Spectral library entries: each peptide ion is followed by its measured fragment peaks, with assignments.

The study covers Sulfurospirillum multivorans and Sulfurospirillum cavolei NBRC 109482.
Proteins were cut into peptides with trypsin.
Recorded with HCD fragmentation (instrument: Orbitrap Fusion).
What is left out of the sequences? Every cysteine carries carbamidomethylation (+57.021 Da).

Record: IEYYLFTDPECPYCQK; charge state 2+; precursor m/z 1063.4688
120.081 123 imm F
129.102 185 y1-H2O
130.086 77 y1-NH3
136.076 309 imm Y
147.113 175 y1
173.450 126
173.454 391
215.139 124 a2
243.134 466 b2
248.161 105
258.145 64 y2-NH3
270.145 90
277.154 77 YL internal
288.119 73
293.113 84 EY internal
299.139 157 YY-CO internal
327.134 157 YY internal
341.182 50
361.176 50
387.134 49 PEC internal
395.229 121
406.197 460 b3
421.154 59 CPY internal
435.202 129 y3
438.166 79 EYY-H2O internal
440.218 152 YYL internal
456.177 181 EYY internal
510.256 63
519.282 54
541.266 149 a4
551.250 59 b4-H2O
553.267 51
569.261 277 b4
585.819 63
654.350 59 a5
682.346 69 b5
688.335 56
695.319 558 y5
716.331 71
744.350 49
760.352 56
826.899 73
831.390 68
855.349 210 y6
884.416 49
960.431 84
961.434 89
970.453 97
1013.974 91
1054.495 117
1073.516 67
1074.520 90
1081.445 999 y8
1169.627 147
1170.631 347
1196.472 207 y9
1201.611 63
1202.614 108
1297.520 274 y10
1333.697 117
1365.674 65
1436.716 57
1444.589 303 y11
1557.668 98 y12
Estimated confidence: 99%

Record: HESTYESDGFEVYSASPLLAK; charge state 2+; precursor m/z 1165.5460
110.071 183 imm H
129.102 85 y1-H2O
136.076 52 imm Y
147.113 101 y1
173.453 227
183.149 68 PL-CO internal
211.144 102 PL internal
214.155 80
218.150 137 y2
239.114 148 a2
242.150 61
249.098 110 b2-H2O
267.109 583 b2
298.176 41 SPL internal
306.120 46
324.228 73 PLL internal
331.234 173 y3
354.140 93 b3
395.265 49 PLLA internal
426.198 79
437.178 72 b4-H2O
443.225 44
445.277 51
455.188 76 b4
539.283 125
541.371 354 y5
556.309 42
590.258 53 a5
600.242 74 b5-H2O
618.253 89 b5
628.403 178 y6
641.747 43 b11++
691.281 71 b12++
699.441 67 y7
747.295 231 b6
786.473 154 y8
834.327 62 b7
915.502 46
949.354 184 b8
949.536 160 y9
1027.490 42
1045.021 167
1048.605 84 y10
1115.581 90
1116.585 104
1148.075 97
1148.575 167
1153.444 80 b10
1156.529 50
1156.595 292
1157.087 999
1177.646 69 y11
1282.487 135 b11
1317.645 58
1318.640 79
1381.556 160 b12
1381.737 133 y13
1496.764 52 y14
1518.765 43
1544.620 74 b13
1583.793 75 y15
1702.688 48 b15
1713.840 56
1789.719 60 b16
Estimated confidence: 99%

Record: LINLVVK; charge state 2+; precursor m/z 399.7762
120.081 23
129.102 188 y1-H2O
130.086 117 y1-NH3
136.076 236
141.102 13
147.113 275 y1
156.077 25
171.149 29 VV-CO internal
175.119 23
183.113 24
185.165 31 LV-CO internal
187.144 17
197.104 18
199.145 27 VV internal
199.181 999 a2
200.139 220 IN-CO internal
211.108 23
213.160 49 LV internal
215.139 14
225.098 64
227.176 156 b2
228.134 553 IN internal
228.171 44 y2-H2O
233.165 107
237.124 14
243.109 15
246.181 359 y2
260.197 22
261.160 35
266.161 48
282.181 15
283.144 108
284.172 69
299.208 70
309.192 21
310.176 90
311.139 16
327.203 520 NLV internal
341.219 271 b3
345.250 187 y3
353.194 15
371.204 59
395.266 29
412.292 30
426.272 70 NLVV internal
440.287 82 INLV internal
458.334 81 y4
486.214 23
496.198 16
502.245 18
514.209 22
532.219 20
539.356 14
555.351 74 y5-NH3
559.267 71
572.273 21
572.378 521 y5
583.346 22
587.352 18
642.305 20
649.278 13
660.315 107
685.462 246 y6
805.368 19
Estimated confidence: 99%

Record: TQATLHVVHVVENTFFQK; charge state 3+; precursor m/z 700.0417
110.071 308 imm H
120.081 142 imm F
129.102 334 y1-H2O
130.086 132 y1-NH3
147.113 218 y1
173.128 107
173.453 153
183.149 137
187.144 160 TL-CO internal
195.076 308
199.181 121
211.144 103
212.103 124 b2-H2O
215.139 91 TL internal
230.114 999 b2
237.135 146 HV internal
257.161 119 y2-H2O
258.145 205 y2-NH3
275.171 193 y2
276.134 98 FQ internal
300.119 169
301.151 193 b3
336.203 97 HVV internal
357.250 147
385.208 137
404.732 298
413.203 132
422.240 264 y3
423.234 144 ATLH internal
480.275 166
494.272 458 b9++
522.304 235
543.807 177 b10++
569.308 101 y4
621.372 144
624.823 150 y10++
660.687 107
666.377 97
711.405 165
713.738 170
714.884 101 b13++
751.411 119 b7
754.422 159
756.403 192 b14-H2O++
758.433 109
765.407 119 b14++
784.399 174 y6
792.420 296 y13++
808.458 528
848.963 136 y14++
850.479 228 b8
857.500 97
879.495 205
899.487 263 y15++
913.443 379 y7
922.481 105
926.001 102 y16-H2O++
935.005 811 y16++
965.034 232
987.538 110 b9
1012.511 600 y8
1111.579 274 y9
1248.639 303 y10
1347.707 233 y11
Estimated confidence: 99%

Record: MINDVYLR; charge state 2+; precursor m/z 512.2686
110.071 22
120.081 64
126.055 25
127.087 19
129.102 101
130.086 51
132.102 26
136.076 117 imm Y
143.118 23
147.113 89
154.050 39
159.092 45
165.102 37
171.077 46
172.116 244
173.128 18
173.452 23
175.119 107 y1
189.087 204
197.129 19
201.123 42
217.082 238
217.137 894 a2
228.134 23 IN internal
230.077 27 ND internal
233.165 20
245.132 108 b2
246.181 29
249.160 69 YL-CO internal
271.177 19 y2-NH3
277.155 26 YL internal
288.203 34 y2
317.218 32
329.146 54 NDV internal
418.266 79
432.261 26
434.240 30 y3-NH3
451.267 133 y3
470.189 35
474.202 23 b4
492.209 18 NDVY internal
498.251 19
501.304 17
502.307 37
503.310 45
547.310 75
548.272 23
550.336 238 y4
569.257 22
621.222 46
665.363 164 y5
694.378 266
724.316 30
744.453 39
745.455 50
748.368 40
762.379 78 y6-NH3
779.406 999 y6
790.374 35
807.462 214
859.399 18
875.464 24 y7-NH3
892.490 164 y7
924.433 20
Estimated confidence: 99%